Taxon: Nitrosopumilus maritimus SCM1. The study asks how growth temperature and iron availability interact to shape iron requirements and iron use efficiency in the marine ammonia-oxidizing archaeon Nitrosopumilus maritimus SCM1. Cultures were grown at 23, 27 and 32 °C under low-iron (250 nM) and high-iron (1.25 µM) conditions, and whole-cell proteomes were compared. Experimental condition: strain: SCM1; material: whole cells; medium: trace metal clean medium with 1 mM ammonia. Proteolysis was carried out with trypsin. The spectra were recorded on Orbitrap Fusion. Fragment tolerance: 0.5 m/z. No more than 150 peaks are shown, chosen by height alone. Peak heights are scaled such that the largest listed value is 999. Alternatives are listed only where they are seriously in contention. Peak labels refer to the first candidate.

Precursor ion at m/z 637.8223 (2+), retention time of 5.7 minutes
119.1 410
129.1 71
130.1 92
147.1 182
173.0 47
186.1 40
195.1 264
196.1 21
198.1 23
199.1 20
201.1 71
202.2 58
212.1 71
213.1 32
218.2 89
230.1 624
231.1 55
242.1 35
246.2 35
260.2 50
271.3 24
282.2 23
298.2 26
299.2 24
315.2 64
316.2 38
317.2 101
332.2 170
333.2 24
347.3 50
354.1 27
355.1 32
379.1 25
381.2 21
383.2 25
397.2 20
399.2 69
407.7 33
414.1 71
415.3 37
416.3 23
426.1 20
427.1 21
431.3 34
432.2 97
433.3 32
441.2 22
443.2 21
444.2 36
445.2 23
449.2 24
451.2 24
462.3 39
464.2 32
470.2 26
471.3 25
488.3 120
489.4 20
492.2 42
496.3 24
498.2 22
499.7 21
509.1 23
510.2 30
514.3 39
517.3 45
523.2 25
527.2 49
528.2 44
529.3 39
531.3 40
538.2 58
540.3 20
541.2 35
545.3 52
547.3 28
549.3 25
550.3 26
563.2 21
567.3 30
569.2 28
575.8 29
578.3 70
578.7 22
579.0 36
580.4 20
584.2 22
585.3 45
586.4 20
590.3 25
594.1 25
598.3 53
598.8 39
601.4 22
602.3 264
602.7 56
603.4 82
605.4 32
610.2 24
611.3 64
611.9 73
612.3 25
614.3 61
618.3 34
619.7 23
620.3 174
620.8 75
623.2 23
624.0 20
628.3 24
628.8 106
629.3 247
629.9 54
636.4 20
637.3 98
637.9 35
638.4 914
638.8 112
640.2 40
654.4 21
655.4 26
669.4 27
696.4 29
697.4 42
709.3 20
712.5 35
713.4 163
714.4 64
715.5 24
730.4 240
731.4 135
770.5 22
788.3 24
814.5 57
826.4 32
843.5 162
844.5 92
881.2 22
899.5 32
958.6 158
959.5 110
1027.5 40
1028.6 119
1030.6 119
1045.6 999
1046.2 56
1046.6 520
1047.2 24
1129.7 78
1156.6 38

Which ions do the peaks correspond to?
- y(1) +K, 147.1
- y(2) +A, 218.2
- y(3) +N, 332.2
- y(4) +V, 431.3
- y(5) +G, 488.3
- y(6) +N, 602.3
- y(7) +Q, 730.4
- y(8) +I, 843.5
- y(9) +D, 958.6
- y(10) +S, 1045.6
- b(2) +TQ, 230.1
- b(3) +S, 317.2
- b(4) +D, 432.2
- b(5) +I, 545.3
- y(1)-18, 129.1
- y(1)-17, 130.1
- y(3)-17, 315.2
- y(6)-17, 585.3
- y(7)-17, 713.4
- y(10)-17, 1028.6
- y(11)-17, 1156.6
- b(2)-18, 212.1
- b(5)-18, 527.2
- a(5), 517.3
- precursor-18^2+, 628.8
- b(4) 13C, 433.3
- y(5) 13C, 489.4
- y(6)-17 13C, 586.4
- y(7)-17 13C, 714.4
- y(7) 13C, 731.4
- y(9) 13C, 959.5

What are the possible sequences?
TQSDIQNGVNAK
Confidence: 0.99

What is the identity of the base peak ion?
The annotation at m/z 1045.6 is y(10), which stands for the last 10 residues (SDIQNGVNAK), charge 1+.

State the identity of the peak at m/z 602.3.
The ion at m/z 602.3 is y(6), corresponding to the last 6 residues (NGVNAK), charge 1+.

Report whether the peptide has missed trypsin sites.
Count: 0.